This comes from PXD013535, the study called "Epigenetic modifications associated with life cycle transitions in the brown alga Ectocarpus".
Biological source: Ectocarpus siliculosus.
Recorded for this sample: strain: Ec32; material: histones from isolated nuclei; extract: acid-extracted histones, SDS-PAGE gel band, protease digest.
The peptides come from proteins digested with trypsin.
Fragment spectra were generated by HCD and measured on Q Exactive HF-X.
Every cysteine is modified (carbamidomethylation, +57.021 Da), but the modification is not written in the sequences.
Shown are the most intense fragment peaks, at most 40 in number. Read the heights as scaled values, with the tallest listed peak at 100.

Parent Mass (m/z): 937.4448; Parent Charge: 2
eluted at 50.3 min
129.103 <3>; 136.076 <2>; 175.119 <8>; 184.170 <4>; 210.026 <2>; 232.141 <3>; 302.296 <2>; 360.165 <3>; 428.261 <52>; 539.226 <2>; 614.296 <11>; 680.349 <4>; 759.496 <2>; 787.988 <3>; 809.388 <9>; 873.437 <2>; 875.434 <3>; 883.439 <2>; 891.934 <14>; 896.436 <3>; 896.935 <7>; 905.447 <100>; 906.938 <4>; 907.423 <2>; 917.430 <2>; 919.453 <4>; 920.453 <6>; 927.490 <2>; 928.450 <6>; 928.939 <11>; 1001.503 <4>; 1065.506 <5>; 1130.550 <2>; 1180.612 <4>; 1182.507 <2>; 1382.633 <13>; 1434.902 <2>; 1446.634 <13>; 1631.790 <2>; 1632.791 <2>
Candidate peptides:
1) M[+15.9949]GTLLDRFDEHDGPVR 90%
Calculated mass: 1872.8788 Da | Matched intensity: 73% | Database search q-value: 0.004 | Protein: Coatomer subunit alpha (CPC23, D8LL95) | Residues: 40-55
Ions assigned: 905.45 prec-CH4SO(2+); 428.26 y4; 1382.63 b12-CH4SO; 1446.63 b12; 614.30 y10(2+); 928.94 prec-NH3(2+); 809.39 y7; 175.12 y1; 928.45 prec-H2O(2+); 1065.51 b9; 1001.50 b9-CH4SO; 680.35 y6; 1130.55 b10-CH4SO